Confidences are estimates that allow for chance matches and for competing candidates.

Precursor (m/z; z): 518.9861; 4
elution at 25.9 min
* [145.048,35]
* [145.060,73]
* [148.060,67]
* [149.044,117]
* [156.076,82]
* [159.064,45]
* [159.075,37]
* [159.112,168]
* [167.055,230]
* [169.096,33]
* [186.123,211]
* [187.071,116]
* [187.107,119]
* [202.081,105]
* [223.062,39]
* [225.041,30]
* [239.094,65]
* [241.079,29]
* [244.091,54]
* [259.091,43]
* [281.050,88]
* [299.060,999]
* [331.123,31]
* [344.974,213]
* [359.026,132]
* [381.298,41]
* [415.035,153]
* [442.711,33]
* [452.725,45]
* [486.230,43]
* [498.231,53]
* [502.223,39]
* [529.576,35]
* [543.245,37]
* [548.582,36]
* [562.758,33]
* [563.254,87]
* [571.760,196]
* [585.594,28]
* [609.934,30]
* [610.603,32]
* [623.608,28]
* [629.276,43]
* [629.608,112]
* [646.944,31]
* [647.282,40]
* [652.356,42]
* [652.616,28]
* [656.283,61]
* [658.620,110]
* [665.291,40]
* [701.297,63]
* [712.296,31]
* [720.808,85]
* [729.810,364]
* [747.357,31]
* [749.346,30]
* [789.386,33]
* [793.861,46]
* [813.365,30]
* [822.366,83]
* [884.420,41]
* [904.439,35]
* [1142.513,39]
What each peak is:
mz,ion
148.06,y1 +E
747.36,y6
884.42,y7 +H
442.71,y7^2
486.23,y8^2 +S
543.25,y10^2 +GG
1142.51,y11 +G
571.76,y11^2
629.28,y12^2 +D
701.30,y14^2 +GS
729.81,y15^2 +G
793.86,y16^2 +K
529.58,y16^3
822.37,y17^2 +G
548.58,y17^3
610.60,y19^3 +GE
629.61,y20^3 +G
658.62,y21^3 +S
187.11,b2 +VS
259.09,y2-H2O
562.76,y11-H2O^2
563.25,y11-NH3^2
720.81,y15-H2O^2
813.37,y17-H2O^2
169.10,b2-H2O
159.11,a2
202.08,int(SGG)
244.09,int(GGE)
331.12,int(SGGE)
Peptide: VSGGEGKGGSDGGGSHRKEGEE, probability 99%
Modified residues: none
Theoretical neutral mass: 2071.9155 Da
From protein: CD99 antigen (CD99, P14209)
Position in protein: 99-120
Protein's organism: Homo sapiens
Neutral mass: 2071.915 Da

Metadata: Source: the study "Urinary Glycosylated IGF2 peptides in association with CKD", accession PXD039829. The sample under study is from Homo sapiens. Sample conditions: material: urine; method: CE-MS/MS, Orbitrap Velos, positive mode, HCD. Sample preparation did not include digestion with a protease.